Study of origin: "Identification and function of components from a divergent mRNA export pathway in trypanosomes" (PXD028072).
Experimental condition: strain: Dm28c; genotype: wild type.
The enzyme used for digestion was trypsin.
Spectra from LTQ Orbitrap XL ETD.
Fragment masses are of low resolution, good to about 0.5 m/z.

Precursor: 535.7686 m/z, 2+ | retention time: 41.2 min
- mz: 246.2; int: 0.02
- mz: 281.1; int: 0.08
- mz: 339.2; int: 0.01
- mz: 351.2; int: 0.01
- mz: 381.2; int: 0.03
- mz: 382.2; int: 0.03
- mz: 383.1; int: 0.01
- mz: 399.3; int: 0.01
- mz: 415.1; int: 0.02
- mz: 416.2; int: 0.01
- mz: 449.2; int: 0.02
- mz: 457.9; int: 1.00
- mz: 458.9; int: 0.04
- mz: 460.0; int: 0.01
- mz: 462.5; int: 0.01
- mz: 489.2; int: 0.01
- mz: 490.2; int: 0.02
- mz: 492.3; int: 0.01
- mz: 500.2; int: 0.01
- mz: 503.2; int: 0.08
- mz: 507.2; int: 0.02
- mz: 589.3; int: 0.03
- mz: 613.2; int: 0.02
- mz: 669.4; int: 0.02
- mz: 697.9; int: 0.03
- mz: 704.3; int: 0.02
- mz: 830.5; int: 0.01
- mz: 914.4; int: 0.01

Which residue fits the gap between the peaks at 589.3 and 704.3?
A gap of 115.0 fits aspartate (D), residue mass 115.0.

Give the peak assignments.
ion	m/z
y2	246.2
y5	589.3
y6	704.3
y8(2+)	457.9

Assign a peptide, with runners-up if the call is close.
GVPLDMPDAR (secure, 99%)

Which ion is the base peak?
You are looking at y8(2+) at m/z 457.9, which corresponds to the last 8 residues (PLDMPDAR), charge 2+.

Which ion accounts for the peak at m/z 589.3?
m/z 589.3 is due to y5, that is, the last 5 residues (MPDAR), charge 1+.

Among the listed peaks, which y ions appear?
y2, y5, y6 and y8.